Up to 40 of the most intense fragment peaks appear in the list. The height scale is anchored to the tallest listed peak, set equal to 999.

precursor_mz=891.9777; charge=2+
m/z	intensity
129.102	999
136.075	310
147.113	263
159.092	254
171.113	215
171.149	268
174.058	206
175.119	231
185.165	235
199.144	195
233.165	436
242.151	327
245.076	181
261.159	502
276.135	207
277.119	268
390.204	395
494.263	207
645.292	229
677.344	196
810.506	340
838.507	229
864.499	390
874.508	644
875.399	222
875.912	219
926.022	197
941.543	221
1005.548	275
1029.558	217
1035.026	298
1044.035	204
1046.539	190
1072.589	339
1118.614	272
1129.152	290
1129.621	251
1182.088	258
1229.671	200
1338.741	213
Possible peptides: {"IFEFQLMPALVSM[Oxidation]LK": 0.99}
Modified residues: oxidation on M13
Elemental formula: C84H135N17O21S2
Theoretical neutral mass: 1781.9460 Da
Error: -2.9 ppm
Bond coverage: 6 of 14
Protein match: Programmed cell death protein 2-like (PDCD2L, Q9BRP1)
Protein positions: 297-311
Residues the ladder does not order: I1-F2, F4-L6, P8-V11, S12-L14
Assignments:
| m/z | ion |
|---|---|
| 129.10 | y1-H2O |
| 147.11 | y1 |
| 233.17 | a2 |
| 261.16 | b2 |
| 390.20 | b3 |
| 494.26 | y4 |
| 810.51 | y8-CH4SO |
| 874.51 | y8 |
| 941.54 | y9-CH4SO |
| 1005.55 | y9 |
| 1229.67 | y11-NH3 |

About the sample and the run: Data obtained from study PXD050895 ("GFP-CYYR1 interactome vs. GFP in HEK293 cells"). The biological material was derived from Homo sapiens. Conditions of this sample: strain: HEK293; material: cell lysate; extract: GFP-Trap affinity pull-down. enzyme=trypsin. Acquisition: HCD on Q Exactive HF-X.